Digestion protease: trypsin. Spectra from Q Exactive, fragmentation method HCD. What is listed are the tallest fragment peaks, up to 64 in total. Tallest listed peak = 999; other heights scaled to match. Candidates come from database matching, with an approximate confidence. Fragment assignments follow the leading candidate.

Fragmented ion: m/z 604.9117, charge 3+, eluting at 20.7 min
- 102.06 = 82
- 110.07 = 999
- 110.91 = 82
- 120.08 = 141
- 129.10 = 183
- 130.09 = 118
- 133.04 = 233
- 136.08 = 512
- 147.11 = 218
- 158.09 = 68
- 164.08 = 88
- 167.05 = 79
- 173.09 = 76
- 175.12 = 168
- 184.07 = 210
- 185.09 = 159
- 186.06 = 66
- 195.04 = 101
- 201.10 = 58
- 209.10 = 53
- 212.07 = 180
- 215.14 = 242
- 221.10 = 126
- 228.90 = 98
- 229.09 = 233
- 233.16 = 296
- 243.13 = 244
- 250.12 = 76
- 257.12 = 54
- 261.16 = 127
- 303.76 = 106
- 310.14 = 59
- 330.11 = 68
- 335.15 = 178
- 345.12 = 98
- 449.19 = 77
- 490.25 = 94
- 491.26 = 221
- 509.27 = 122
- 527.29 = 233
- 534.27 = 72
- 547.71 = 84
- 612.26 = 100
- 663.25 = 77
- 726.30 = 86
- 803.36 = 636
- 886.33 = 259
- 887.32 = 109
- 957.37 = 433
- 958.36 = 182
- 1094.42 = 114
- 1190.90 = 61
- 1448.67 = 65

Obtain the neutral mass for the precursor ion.
Mass (neutral) 1811.713 Da, computed as (m/z − 1.00728) × 3.

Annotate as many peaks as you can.
175.12 is y1, 335.15 is y2, 449.19 is y3, 612.26 is y4, 726.30 is y5, 886.33 is y6, 957.37 is y7, 1094.42 is y8, 547.71 is y8(2+), 229.09 is b2, 158.09 is y1-NH3, 212.07 is b2-NH3, 201.10 is a2, 102.06 is immonium E, 110.07 is immonium H, 133.04 is immonium C(cam), 136.08 is immonium Y

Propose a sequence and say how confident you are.
NNYPTEHAC(cam)NYNC(cam)R
Confidence: 99%

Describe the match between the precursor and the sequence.
The computed m/z is 604.9107; the error is therefore +1.6 ppm.

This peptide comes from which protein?
Papilin (Ppn, Q868Z9), residues 1768 to 1781.